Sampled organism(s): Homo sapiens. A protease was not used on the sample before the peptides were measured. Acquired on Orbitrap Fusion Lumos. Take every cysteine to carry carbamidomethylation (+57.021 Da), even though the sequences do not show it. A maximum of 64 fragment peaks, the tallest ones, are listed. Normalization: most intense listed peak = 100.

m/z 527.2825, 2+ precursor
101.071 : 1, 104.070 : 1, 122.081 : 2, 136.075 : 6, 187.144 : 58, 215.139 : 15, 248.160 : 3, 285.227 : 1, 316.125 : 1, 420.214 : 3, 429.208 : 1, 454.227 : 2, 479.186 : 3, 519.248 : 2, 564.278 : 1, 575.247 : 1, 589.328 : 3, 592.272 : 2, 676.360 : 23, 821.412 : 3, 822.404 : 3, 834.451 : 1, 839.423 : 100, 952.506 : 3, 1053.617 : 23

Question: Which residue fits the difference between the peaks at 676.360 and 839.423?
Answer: Measured gap 163.063 versus residue mass 163.063: a match to tyrosine (Y).

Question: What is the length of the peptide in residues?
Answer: 9 residues in total.

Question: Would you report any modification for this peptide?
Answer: No modifications to list.

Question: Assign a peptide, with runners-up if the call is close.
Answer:
1. TLYSNNITK | very high

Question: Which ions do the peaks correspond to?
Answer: 839.423 -> y7 | 187.144 -> a2 | 676.360 -> y6 | 215.139 -> b2 | 136.075 -> imm. Y | 822.404 -> y7-NH3 | 589.328 -> y5 | 420.214 -> y7++ | 821.412 -> y7-H2O | 479.186 -> internal YSNN | 952.506 -> y8 | 248.160 -> y2 | 316.125 -> internal SNN | 429.208 -> internal SNNI